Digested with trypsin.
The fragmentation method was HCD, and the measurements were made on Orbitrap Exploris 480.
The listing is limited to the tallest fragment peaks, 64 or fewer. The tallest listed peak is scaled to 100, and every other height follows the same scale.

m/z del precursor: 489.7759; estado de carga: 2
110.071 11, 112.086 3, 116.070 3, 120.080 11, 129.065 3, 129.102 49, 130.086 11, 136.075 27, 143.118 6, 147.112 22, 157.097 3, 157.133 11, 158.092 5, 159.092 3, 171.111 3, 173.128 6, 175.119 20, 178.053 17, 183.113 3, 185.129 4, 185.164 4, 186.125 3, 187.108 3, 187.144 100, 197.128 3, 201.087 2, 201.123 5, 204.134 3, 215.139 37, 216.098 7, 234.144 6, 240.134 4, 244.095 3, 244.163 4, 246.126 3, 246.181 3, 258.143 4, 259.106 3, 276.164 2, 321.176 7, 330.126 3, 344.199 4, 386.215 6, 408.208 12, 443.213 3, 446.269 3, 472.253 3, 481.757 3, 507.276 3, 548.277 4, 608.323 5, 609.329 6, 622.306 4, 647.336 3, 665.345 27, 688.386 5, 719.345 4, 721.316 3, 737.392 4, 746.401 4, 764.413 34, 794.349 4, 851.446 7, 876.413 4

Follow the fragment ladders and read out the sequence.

In neutral form, the 2+ precursor at m/z 489.7759 has a mass of 977.537 Da.

The y-ion series, read from the C-terminus, with a start of 19.018 (water plus a proton):
y1 147.112: +128.094 = K
y2 234.144: +87.032 = S
y3 321.176: +87.032 = S
y4 408.208: +87.032 = S
y5 507.276: +99.068 = V
y6 608.323: +101.047 = T
y7 665.345: +57.022 = G
y8 764.413: +99.068 = V
Gap between the last y ion and the whole peptide (MH+): 214.13 = perhaps L/I + T (order unknown)

What the steps support is [214.13]VGTVSSSK; they leave the rest open.

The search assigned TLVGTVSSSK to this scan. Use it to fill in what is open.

TL accounts for the 214.13 gap (calc. 214.132).
Peptide mass: 977.539 Da (calculated).

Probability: 0.99
Explained peaks: 187.144 a2 | 129.102 y1-H2O | 215.139 b2 | 764.413 y8 | 665.345 y7 | 147.112 y1 | 408.208 y4 | 130.086 y1-NH3 | 321.176 y3 | 234.144 y2 | 173.128 internal-TV-CO | 201.123 internal-TV | 608.323 y6 | 240.134 internal-VGT-H2O | 746.401 y8-H2O | 258.143 internal-VGT | 647.336 y7-H2O | 507.276 y5 | 157.097 internal-VG | 187.108 internal-VS | 183.113 internal-TV-H2O | 197.128 b2-H2O